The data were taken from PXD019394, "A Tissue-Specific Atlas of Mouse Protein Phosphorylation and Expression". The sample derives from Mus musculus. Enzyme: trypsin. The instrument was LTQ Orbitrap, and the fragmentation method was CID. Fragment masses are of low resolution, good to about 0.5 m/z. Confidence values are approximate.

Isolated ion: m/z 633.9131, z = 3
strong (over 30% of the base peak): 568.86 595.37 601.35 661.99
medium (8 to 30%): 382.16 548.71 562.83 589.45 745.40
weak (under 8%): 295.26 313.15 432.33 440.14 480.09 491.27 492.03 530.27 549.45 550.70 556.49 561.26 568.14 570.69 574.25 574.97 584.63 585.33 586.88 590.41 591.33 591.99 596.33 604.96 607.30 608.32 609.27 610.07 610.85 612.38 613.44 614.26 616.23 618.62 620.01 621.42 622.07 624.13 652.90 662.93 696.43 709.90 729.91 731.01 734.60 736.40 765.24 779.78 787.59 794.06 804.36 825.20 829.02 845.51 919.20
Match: RSS[Phospho]S[Phospho]PEDRYTEQER
P(correct): 90%
Lower-ranked matches: RS[Phospho]SS[Phospho]PEDRYTEQER [10%]
Theoretical neutral mass: 1898.7197 Da; Matched intensity: 34%; Bonds covered: 4 of 13; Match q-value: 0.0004; Order not shown by the fragments: R1-S3, D7-R14
Fragment matches for the leading candidate: 548.71 (y8++), 613.44 (y9++), 661.99 (y10++), 745.40 (y11++), 804.36 (b6), 696.43 (y11-H3PO4++), 480.09 (b4-H3PO4), 621.42 (b10-H3PO4++), 601.35 (prec-H3PO4+++)